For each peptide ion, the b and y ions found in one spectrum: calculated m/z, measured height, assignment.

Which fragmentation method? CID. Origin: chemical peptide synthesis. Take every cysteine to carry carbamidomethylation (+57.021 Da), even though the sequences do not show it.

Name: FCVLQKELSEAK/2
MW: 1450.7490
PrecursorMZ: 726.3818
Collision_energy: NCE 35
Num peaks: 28
218.150 157 y2
308.106 564 b2
347.193 49 y3
388.710 9 b6++
407.175 467 b3
434.225 196 y4
453.231 25 b7++
520.259 171 b4
523.298 84 y9++
547.309 320 y5
553.289 52 b9++
572.832 229 y10++
617.810 47 b10++
648.317 132 b5
652.848 237 y11++
653.329 202 b11++
676.351 473 y6
776.412 53 b6
804.446 728 y7
905.455 234 b7
932.505 617 y8
1018.539 278 b8
1045.589 999 y9
1105.571 123 b9
1144.657 673 y10
1234.614 482 b10
1304.688 5 y11
1305.651 193 b11

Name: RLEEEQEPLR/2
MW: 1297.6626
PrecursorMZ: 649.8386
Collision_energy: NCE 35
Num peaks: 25
270.192 44 b2
288.203 8 y2
321.682 2 y5++
329.164 2 b5++
385.256 606 y3
386.203 93 y6++
393.193 5 b6++
399.235 149 b3
457.714 10 b7++
506.241 10 b8++
514.298 39 y4
515.246 10 y8++
528.278 239 b4
562.783 8 b9++
571.788 6 y9++
642.357 244 y5
657.320 196 b5
771.400 228 y6
785.379 154 b6
900.442 210 y7
914.421 999 b7
1011.474 30 b8
1029.485 100 y8
1124.558 269 b9
1142.569 182 y9

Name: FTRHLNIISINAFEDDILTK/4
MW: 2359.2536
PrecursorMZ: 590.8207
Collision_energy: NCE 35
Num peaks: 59
181.126 13 y3++
181.433 13 b4+++
203.116 10 b3++
219.127 35 b5+++
248.160 100 y2
249.123 108 b2
257.142 9 b6+++
294.836 25 b7+++
295.181 25 y5++
328.187 21 b5++
332.531 37 b8+++
352.695 29 y6++
361.245 132 y3
361.542 132 b9+++
385.209 48 b6++
399.236 85 b10+++
405.224 30 b3
417.216 122 y7++
437.251 143 b11+++
441.751 83 b7++
474.329 112 y4
490.750 419 y8++
498.293 132 b8++
509.953 639 b13+++
526.269 157 y9++
541.809 231 b9++
552.967 482 b14+++
583.290 212 y10++
598.351 106 b10++
629.651 105 b16+++
652.686 69 y17+++
655.367 877 b5
655.372 877 b11++
667.346 179 b17+++
683.348 216 y12++
690.891 999 b12++
704.383 536 y6
704.720 536 y18+++
705.041 445 b18+++
738.402 115 y19+++
738.723 115 b19+++
739.891 149 y13++
764.425 549 b13++
769.410 118 b6
796.432 37 y14++
828.946 104 b14++
833.425 766 y7
853.454 32 y15++
882.494 167 b7
886.460 26 b15++
978.525 29 y17++
980.494 182 y8
995.578 35 b8
1051.531 52 y9
1056.576 3 y18++
1057.057 3 b18++
1082.611 25 b9
1195.695 5 b10
1365.690 2 y12

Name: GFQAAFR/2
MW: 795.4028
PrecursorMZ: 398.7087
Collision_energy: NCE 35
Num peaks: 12
175.119 139 y1
205.097 322 b2
296.664 893 y5++
322.187 216 y2
333.156 388 b3
370.198 18 y6++
393.224 103 y3
404.193 135 b4
464.262 999 y4
475.230 143 b5
592.320 698 y5
622.298 51 b6

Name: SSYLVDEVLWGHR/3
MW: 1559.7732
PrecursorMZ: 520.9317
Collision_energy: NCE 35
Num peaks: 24
175.071 35 b2
175.119 35 y1
185.103 2 y3++
278.143 9 y4++
312.178 4 y2
334.685 11 y5++
338.135 54 b3
369.199 28 y3
384.219 11 y6++
451.219 48 b4
506.254 112 y8++
550.287 16 b5
555.788 268 y9++
612.330 978 y10++
665.314 6 b6
668.363 17 y5
693.862 999 y11++
767.431 3 y6
794.357 3 b7
893.425 8 b8
896.474 2 y7
1006.509 4 b9
1011.501 2 y8
1110.569 1 y9